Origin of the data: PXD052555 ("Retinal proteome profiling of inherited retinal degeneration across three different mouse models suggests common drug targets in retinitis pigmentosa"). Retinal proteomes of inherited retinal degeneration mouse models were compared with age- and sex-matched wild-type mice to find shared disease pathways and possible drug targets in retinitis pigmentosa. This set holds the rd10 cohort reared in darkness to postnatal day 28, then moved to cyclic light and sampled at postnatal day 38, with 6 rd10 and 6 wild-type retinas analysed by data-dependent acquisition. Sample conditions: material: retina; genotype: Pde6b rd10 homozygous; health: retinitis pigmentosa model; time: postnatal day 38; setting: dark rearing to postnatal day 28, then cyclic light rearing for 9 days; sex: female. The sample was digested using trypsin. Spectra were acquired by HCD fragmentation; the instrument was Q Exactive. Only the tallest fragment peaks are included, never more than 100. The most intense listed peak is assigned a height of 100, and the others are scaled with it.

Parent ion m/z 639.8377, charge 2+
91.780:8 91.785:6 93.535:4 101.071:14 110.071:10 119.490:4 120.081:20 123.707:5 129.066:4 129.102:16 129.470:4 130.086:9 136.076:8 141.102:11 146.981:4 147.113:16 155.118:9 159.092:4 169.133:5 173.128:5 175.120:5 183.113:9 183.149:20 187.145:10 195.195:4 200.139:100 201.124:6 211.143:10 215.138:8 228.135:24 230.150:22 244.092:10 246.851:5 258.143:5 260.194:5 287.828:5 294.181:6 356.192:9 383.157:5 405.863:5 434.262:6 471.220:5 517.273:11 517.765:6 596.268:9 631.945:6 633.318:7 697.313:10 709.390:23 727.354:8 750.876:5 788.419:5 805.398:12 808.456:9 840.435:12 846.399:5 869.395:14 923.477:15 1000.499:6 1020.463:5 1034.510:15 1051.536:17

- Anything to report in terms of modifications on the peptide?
  No, there is none to report.

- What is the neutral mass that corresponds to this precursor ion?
  Using (m/z − 1.00728) × 2, the mass is 1277.661 Da.

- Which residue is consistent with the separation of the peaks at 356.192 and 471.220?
  With a residue mass of 115.027, aspartate (D) matches the gap of 115.028.

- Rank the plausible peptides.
  NIQDVGAFSTVK [confident]

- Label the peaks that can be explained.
    101.071 immonium Q
  120.081 immonium F
  129.066 internal GA
  129.102 y1-H2O
  130.086 y1-NH3
  147.113 y1
  173.128 internal TV-CO
  183.113 internal TV-H2O
  200.139 a2
  201.124 internal TV
  228.135 b2
  244.092 internal QD
  356.192 b3
  434.262 y4
  471.220 b4
  517.273 y10-H2O++
  517.765 y10-NH3++
  709.390 y7
  808.456 y8
  923.477 y9
  1034.510 y10-NH3
  1051.536 y10